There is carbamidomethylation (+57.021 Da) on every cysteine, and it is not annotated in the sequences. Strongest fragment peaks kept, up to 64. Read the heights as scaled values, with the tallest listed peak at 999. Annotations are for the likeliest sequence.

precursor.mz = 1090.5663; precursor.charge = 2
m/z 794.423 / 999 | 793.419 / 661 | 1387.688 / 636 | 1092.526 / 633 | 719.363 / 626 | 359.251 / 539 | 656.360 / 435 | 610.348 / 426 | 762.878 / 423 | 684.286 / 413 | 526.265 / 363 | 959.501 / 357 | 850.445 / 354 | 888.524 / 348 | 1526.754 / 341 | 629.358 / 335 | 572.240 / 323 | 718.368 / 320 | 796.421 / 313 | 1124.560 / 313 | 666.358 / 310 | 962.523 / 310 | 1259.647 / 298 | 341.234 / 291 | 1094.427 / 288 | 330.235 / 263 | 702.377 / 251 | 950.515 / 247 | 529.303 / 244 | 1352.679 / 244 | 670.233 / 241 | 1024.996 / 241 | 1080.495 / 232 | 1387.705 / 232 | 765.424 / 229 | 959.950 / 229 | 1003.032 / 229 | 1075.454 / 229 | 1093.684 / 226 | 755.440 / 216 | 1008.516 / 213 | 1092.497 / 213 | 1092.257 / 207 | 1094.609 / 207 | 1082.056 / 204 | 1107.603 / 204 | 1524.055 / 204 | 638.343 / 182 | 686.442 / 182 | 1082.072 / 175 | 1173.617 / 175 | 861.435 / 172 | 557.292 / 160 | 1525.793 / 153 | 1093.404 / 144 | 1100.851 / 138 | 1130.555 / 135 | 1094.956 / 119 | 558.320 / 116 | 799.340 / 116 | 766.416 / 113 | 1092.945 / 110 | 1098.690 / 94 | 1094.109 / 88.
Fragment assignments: 718.368: y6, 959.501: y9, 1259.647: y13, 1387.705: y15, 762.878: y16++, 557.292: b6, 656.360: b7, 793.419: b8, 850.445: b9, 1008.516: b11, 638.343: b7-H2O, 765.424: a8, 1082.056: prec-NH3++
Shortlist:
* AGESVLVHGASGGVGLAACQIAR	0.90
PTMs: only the fixed ones; Mass error: +0.6 ppm; Share of listed intensity explained: 23%; Cleavages seen: 8 of 22; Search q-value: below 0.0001; From protein: Quinone oxidoreductase (CRYZ, Q08257); Observed mass: 2179.118 Da

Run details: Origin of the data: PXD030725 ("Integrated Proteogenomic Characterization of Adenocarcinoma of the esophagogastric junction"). The sample under study is from Homo sapiens. Experimental condition: material: esophagogastric junction tissue. The digesting enzyme was trypsin. Which instrument? autoflex.